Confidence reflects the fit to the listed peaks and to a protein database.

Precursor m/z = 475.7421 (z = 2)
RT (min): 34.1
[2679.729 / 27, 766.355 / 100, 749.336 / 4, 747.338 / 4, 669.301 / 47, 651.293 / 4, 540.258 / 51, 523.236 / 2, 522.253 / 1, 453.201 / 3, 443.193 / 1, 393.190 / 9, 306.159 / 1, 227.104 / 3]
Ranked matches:
1) ALPEFSMR (99%)
Mods: none | Explained intensity: 84% | Bonds covered: 5 of 7 | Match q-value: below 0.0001 | Protein: Small ribosomal subunit protein uS2 (rpsB, B8GWS3) | Location: 2-9 | Species: Caulobacter vibrioides | Stretches of unproven order: A1-L2, M7-R8
Peak assignments: 306.16 (y2), 393.19 (y3), 540.26 (y4), 669.30 (y5), 766.36 (y6), 522.25 (y4-H2O), 523.24 (y4-NH3), 651.29 (y5-H2O), 227.10 (internal PE)

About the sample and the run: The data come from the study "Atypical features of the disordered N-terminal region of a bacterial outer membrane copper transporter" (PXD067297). Sample organism: Caulobacter vibrioides NA1000. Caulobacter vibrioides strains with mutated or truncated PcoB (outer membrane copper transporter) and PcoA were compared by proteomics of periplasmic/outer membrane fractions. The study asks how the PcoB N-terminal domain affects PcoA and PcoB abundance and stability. Recorded for this sample: strain: NA1000; medium: PYE. Proteins were cut into peptides with trypsin. Mass spectrometer: timsTOF Pro.